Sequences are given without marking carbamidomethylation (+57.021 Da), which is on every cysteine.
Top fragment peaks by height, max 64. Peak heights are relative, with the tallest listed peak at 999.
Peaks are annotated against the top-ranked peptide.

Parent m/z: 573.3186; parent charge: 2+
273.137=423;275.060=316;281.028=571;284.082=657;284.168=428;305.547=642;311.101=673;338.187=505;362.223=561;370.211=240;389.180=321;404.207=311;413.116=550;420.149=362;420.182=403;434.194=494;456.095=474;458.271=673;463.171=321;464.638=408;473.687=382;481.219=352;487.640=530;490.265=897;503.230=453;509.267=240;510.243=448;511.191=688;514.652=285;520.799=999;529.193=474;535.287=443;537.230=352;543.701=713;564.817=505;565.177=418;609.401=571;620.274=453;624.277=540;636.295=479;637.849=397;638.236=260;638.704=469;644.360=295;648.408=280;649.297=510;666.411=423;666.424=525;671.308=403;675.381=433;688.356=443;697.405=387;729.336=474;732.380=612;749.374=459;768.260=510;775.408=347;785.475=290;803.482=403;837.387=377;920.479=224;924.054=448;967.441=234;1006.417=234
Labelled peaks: 284.17 -> y2 +HK, 609.40 -> y5 +VLI, 666.42 -> y6 +G, 803.48 -> y7 +H, 732.38 -> b7-NH3, 564.82 -> p-NH3++
Candidate peptides:
1) DVQHGVLIHK | 60%
2) anything else | 40%
Precursor neutral mass: 1144.623 Da

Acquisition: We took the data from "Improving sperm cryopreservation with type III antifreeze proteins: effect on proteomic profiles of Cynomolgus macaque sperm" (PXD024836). The sample: organism: Macaca fascicularis; material: sperm. Digestion was done with trypsin. Analysis was carried out on timsTOF Pro.